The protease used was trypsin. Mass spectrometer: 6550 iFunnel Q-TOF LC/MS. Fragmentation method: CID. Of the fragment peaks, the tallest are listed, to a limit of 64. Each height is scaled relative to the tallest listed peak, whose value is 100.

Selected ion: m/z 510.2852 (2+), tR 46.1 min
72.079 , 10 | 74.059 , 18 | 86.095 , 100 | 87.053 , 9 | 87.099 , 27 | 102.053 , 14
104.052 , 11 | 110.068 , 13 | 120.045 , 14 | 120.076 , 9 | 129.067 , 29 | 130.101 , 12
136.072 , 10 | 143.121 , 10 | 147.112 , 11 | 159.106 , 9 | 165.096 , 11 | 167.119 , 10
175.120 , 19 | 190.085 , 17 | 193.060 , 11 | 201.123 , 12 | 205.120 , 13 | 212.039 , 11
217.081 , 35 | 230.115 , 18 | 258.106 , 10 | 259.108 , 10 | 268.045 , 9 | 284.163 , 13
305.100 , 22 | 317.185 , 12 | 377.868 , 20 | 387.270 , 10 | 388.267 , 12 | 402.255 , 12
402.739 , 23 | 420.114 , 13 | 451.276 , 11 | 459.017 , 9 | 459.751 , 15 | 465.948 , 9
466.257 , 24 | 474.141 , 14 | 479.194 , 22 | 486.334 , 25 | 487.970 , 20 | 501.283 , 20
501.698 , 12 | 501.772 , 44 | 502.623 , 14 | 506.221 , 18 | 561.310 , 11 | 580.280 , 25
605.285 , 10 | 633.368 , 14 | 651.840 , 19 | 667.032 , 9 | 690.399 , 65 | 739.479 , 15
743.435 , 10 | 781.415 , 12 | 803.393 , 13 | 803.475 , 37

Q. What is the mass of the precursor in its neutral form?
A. First m/z − 1.00728, then × 2: 1018.556 Da.

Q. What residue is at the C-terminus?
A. Arginine, written R.

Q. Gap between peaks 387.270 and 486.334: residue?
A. A gap of 99.064 fits valine (V), residue mass 99.068.

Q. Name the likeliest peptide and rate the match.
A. TDIGM(+15.99)VVIR (almost certain, 99%)

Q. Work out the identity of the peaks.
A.
175.120	y1
387.270	y3
486.334	y4
633.368	y5
317.185	y5(2+)
690.399	y6
803.475	y7
459.751	y8(2+)
217.081	b2
739.479	y7-CH4SO
74.059	a1
501.283	precursor-H2O(2+)
501.772	precursor-NH3(2+)
72.079	imm. V
86.095	imm. L/I
104.052	imm. M

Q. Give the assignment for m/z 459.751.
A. At m/z 459.751 the ion is y8(2+), which denotes the last 8 residues (DIGMVVIR), charge 2+.

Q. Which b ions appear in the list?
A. b2.